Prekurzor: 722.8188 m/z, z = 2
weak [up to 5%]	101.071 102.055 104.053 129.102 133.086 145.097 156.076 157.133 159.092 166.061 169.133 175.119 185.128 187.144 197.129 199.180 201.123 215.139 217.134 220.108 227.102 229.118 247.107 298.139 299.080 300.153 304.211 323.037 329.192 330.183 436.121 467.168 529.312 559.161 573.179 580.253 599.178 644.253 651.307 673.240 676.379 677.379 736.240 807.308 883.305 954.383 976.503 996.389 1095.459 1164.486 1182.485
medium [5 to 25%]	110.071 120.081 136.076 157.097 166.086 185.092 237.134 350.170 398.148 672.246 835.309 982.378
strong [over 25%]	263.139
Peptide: VHC[+58.0055]C[+58.0055]LYFISPF
Probability correct: 99%
Modifications: carboxymethylation on C3 and carboxymethylation on C4; Chemical formula: C68H93N13O18S2; Explained intensity: 75%; Backbone bonds with an ion: 9 of 10; Neutral mass: 1443.623 Da; Termini: one end was not made by the enzyme; Residues the ladder does not order: V1-H2
Fragment annotation:
166.086 → y(1)
263.139 → y(2)
350.170 → y(3)
237.134 → b(2)
398.148 → b(3)
559.161 → b(4)
672.246 → b(5)
835.309 → b(6)
982.378 → b(7)
1095.459 → b(8)
1182.485 → b(9)
1164.486 → b(9)-H2O
644.253 → a(5)
954.383 → a(7)
157.097 → int. SP-CO
185.092 → int. SP
201.123 → int. IS
299.080 → int. HC[+58.0055]
323.037 → int. C[+58.0055]C[+58.0055]
436.121 → int. C[+58.0055]C[+58.0055]L
573.179 → int. HC[+58.0055]C[+58.0055]L
110.071 → imm H
120.081 → imm F
136.076 → imm Y

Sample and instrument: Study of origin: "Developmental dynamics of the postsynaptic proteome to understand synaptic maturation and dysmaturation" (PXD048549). Species in the dataset: Callithrix jacchus and Mus musculus. Recorded for this sample: health: normal; time: adult; extract: postsynaptic density fraction. The protease used was trypsin. Mass spectrometer Q Exactive HF-X, fragmentation HCD.